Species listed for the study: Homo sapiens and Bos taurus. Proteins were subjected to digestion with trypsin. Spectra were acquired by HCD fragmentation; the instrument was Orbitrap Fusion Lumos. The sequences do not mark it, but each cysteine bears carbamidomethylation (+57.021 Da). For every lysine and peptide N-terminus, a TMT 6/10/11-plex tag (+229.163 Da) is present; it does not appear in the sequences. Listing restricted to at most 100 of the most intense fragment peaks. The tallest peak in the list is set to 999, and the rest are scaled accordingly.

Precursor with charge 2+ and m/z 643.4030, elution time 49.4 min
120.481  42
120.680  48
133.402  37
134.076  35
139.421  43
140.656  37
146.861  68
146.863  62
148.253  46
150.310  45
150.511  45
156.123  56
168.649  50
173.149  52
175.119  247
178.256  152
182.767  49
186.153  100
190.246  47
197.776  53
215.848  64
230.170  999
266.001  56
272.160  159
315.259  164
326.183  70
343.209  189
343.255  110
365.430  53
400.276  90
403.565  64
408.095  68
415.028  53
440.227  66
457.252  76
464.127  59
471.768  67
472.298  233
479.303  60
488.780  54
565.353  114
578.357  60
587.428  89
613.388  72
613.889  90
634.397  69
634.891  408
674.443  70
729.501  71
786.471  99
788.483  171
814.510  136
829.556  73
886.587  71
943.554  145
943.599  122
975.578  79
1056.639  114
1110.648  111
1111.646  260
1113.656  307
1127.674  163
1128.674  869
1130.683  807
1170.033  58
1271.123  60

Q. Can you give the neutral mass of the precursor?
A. Taking the proton mass 1.00728 off the m/z and then multiplying by 2 gives 1284.791 Da.

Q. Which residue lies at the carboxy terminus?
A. Arginine (R)

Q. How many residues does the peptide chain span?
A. It has 7 residues.

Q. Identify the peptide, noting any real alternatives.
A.
  IEKNPAR [99%]

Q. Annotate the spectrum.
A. {"y1+": 175.119, "cleaved tag": 230.170, "a1+": 315.259, "y3-NH3+": 326.183, "y3+": 343.209, "b1+": 343.255, "y4-NH3+": 440.227, "y4+": 457.252, "b2+": 472.298, "prec-H2O++": 634.397, "prec-NH3++": 634.891, "y5+": 814.510, "b3+": 829.556, "y6+": 943.554, "b4+": 943.599}

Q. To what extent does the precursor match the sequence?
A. The theoretical value, m/z 643.4033, yields a relative error of -0.4 ppm.

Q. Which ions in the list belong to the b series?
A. b1, b2, b3 and b4.

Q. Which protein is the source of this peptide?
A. Paraspeckle component 1 (PSPC1, Q8WXF1, Homo sapiens), residues 12 to 18 (not unique: other genes encoding it, 1).

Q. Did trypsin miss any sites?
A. The count is 1, after K3.